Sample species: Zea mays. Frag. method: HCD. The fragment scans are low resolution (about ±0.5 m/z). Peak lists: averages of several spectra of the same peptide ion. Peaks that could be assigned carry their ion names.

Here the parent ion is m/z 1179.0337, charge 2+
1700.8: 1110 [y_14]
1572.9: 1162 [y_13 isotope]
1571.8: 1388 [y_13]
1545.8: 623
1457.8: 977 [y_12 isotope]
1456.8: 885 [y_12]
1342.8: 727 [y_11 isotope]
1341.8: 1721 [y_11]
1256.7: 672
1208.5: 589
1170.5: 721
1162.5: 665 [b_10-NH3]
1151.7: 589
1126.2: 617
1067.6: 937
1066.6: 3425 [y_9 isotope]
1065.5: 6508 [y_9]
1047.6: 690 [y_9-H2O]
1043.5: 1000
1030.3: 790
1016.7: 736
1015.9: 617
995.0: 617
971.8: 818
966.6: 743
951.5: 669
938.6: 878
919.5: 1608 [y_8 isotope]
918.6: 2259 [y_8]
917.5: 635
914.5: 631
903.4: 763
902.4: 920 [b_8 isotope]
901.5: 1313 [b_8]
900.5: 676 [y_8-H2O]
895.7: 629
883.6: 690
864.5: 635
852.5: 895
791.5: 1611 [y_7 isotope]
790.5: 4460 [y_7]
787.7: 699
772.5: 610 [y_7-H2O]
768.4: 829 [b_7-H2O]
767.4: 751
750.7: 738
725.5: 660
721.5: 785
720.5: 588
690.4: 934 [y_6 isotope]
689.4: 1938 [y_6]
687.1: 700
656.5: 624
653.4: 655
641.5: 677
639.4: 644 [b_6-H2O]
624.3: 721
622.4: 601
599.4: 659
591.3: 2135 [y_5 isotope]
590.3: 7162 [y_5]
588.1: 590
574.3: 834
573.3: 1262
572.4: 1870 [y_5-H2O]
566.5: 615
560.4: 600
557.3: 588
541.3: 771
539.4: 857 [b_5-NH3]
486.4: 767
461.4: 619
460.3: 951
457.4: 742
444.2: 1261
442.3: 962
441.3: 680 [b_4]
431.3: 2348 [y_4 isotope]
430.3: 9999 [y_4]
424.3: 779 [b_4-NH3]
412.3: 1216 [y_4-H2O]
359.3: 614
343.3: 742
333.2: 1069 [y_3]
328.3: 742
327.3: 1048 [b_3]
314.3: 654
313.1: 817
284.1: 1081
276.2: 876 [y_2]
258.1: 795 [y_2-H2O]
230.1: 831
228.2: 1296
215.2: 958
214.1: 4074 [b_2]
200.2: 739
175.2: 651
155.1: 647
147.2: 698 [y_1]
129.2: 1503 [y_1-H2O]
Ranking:
1. VNLNDTEDDYIFQTVC[+57.0215]PGEK - confident
Chemical formula: C101H153N25O38S